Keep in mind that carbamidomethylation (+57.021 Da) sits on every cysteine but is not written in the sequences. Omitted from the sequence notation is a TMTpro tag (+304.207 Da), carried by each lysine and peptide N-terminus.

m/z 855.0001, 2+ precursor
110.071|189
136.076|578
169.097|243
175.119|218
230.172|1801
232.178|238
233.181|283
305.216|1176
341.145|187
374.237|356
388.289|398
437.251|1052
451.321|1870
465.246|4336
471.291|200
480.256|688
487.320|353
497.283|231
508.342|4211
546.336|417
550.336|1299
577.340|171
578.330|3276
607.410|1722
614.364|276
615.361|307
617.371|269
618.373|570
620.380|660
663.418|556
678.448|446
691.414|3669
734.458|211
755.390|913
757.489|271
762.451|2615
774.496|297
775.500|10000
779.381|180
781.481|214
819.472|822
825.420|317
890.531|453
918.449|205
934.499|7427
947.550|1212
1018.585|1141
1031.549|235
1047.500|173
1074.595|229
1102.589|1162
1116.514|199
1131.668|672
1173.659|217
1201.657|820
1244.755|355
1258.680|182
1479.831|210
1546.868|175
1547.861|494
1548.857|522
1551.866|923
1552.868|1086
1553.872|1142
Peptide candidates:
- CILAGDPAVGK 0.99
Modifications: only the fixed ones; Theoretical neutral mass: 1707.9839 Da; Share of listed intensity explained: 77%; Backbone bonds with an ion: 10 of 10; Species: Homo sapiens; Measured neutral mass: 1707.986 Da; Residues whose order the peaks leave open: none
Peak annotations: 169.097 is internal PA, 305.216 is intact tag, 341.145 is internal AGDP, 437.251 is a1, 451.321 is y1, 465.246 is b1, 508.342 is y2, 550.336 is a2, 578.330 is b2, 607.410 is y3, 614.364 is y10-NH3 2+, 663.418 is a3, 678.448 is y4, 691.414 is b3, 734.458 is a4, 762.451 is b4, 775.500 is y5, 819.472 is b5, 890.531 is y6, 934.499 is b6, 947.550 is y7, 1018.585 is y8, 1031.549 is b7, 1074.595 is a8, 1102.589 is b8, 1131.668 is y9, 1173.659 is a9, 1201.657 is b9, 1244.755 is y10, 1258.680 is b10

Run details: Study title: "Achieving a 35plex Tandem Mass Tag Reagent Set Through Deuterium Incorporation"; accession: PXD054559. The sample was sourced from Homo sapiens. Recorded for this sample: material: cells. Proteolysis was carried out with trypsin. Note that fragmentation was by HCD.